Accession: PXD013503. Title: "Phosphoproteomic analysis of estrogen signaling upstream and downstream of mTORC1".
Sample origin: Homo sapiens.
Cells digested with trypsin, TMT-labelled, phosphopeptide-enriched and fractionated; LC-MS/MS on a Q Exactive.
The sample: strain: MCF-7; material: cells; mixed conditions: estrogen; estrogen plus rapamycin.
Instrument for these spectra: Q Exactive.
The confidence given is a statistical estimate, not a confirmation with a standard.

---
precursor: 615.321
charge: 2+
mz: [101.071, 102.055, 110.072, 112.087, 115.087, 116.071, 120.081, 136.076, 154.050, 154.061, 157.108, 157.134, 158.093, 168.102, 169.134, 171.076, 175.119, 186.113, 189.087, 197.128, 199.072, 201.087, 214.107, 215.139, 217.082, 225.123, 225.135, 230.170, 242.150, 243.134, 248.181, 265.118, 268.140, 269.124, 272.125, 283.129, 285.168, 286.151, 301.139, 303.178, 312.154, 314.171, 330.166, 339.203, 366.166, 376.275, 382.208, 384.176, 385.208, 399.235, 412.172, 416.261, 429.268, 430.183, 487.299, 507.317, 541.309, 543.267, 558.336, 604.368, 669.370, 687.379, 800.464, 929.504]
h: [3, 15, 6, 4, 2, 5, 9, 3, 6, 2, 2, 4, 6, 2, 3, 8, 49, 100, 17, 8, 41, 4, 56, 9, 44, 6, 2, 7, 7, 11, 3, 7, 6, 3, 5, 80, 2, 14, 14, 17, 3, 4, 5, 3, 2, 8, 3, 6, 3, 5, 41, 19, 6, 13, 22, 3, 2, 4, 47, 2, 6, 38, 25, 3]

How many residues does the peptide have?
8 residues long.

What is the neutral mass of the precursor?
By the relation M = (m/z − 1.00728) × 2, M is 1228.627 Da.

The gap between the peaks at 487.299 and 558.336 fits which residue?
Gap 71.037: alanine (A), residue mass 71.037.

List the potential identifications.
[+229.1629]-AQY[+79.9663]AGVRR
Match probability: 90%
Close rivals: none found

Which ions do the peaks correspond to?
101.071 (imm(Q)); 112.087 (imm(R-NH3)); 136.076 (imm(Y)); 157.108 (y1-H2O); 158.093 (y1-NH3); 175.119 (y1); 230.170 (intact tag); 429.268 (b2); 487.299 (y4); 541.309 (y5-NH3); 558.336 (y5)

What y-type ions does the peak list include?
y1, y4 and y5.

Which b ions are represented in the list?
b2.

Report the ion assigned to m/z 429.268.
mz=429.268; ion=b2; description=the first 2 residues (AQ), charge 1+